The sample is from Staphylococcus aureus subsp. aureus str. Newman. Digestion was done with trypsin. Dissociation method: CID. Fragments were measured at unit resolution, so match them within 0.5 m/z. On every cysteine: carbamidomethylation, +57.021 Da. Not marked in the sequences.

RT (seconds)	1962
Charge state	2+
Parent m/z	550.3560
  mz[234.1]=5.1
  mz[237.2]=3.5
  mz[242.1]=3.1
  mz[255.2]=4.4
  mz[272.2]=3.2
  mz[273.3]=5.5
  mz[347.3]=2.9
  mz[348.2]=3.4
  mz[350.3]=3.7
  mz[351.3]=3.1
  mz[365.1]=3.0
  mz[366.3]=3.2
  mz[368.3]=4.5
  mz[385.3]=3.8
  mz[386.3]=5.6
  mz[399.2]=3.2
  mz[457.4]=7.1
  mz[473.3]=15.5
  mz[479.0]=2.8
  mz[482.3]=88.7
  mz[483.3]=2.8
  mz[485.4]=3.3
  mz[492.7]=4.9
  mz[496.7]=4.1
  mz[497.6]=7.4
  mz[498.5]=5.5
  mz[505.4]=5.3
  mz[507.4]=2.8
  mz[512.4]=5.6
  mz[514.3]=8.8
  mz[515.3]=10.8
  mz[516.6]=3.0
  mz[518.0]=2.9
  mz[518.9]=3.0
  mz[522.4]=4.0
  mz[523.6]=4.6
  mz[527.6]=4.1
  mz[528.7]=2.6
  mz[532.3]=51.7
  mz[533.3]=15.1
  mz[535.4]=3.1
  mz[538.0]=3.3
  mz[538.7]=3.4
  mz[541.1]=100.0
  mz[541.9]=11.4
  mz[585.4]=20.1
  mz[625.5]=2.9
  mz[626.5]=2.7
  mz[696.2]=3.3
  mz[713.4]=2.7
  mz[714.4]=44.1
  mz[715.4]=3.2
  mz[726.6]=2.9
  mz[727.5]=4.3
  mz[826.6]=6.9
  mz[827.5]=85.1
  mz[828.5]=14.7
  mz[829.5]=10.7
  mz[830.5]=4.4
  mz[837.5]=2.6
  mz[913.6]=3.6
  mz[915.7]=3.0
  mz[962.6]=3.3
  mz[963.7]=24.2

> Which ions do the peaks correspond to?
* 272.2 = y2
* 273.3 = b2
* 385.3 = y3
* 386.3 = b3
* 473.3 = y8-H2O^2+
* 482.3 = y8^2+
* 515.3 = b4
* 541.1 = precursor-H2O^2+
* 585.4 = y5
* 714.4 = y6
* 827.5 = y7
* 915.7 = b8
* 963.7 = y8

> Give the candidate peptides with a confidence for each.
K(+8)K(+8)IESLLSR(+10)
Confidence: 99%

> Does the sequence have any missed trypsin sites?
No site was missed.